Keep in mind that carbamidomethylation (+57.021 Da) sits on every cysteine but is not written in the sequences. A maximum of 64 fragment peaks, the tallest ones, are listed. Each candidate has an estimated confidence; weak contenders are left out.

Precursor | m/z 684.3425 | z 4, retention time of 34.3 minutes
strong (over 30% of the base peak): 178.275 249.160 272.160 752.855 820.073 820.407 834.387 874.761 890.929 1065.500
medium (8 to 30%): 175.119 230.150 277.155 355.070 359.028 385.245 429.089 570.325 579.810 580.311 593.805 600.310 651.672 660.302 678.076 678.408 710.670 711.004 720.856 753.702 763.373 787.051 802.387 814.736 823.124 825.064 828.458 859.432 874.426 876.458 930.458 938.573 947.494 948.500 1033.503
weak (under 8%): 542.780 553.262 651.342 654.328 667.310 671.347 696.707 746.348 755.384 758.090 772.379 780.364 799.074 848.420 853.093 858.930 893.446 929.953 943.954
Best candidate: IYVTKPM(ox)VNESDGVTHALYPQEAR (prob. 99%)
Mods: oxidation on M7
Molecular formula: C120H188N32O39S
Theoretical neutral mass: 2733.3432 Da
Precursor error: -0.8 ppm
Matched intensity: 48%
Protein: DNA-directed RNA polymerase II subunit RPB2 (RPB2, P08518)
Position in protein: 95-118
Neutral mass: 2733.341 Da
Fragment ions: 175.119: y1; 249.160: a2; 277.155: b2; 542.780: y9^2+; 600.310: y5; 671.347: y12^2+; 710.670: y19^3+; 711.004: y19^3+ isotope; 746.348: y6-NH3; 763.373: y6; 772.379: y14^2+; 787.051: y21^3+; 820.073: y22^3+; 820.407: y22^3+ isotope; 859.432: y7-NH3; 874.426: y23^3+; 874.761: y23^3+ isotope; 876.458: y7; 929.953: b17^2+; 930.458: b17^2+ isotope; 947.494: y8; 948.500: y8 isotope; 1033.503: y19-CH4SO^2+; 1065.500: y19^2+

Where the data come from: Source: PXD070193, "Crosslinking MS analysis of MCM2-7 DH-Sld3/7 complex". The sample is from Saccharomyces cerevisiae. Conditions of this sample: run type: fraction series; material: purified MCM2-7 double hexamer-Sld3/Sld7 protein complex; treatment: BS3 crosslinking; dose: 5 mM BS3; extract: tryptic peptides, size exclusion enriched crosslinked peptides; fraction: SEC fraction 8. Protease for the digest: trypsin. Spectra from Orbitrap Fusion Lumos.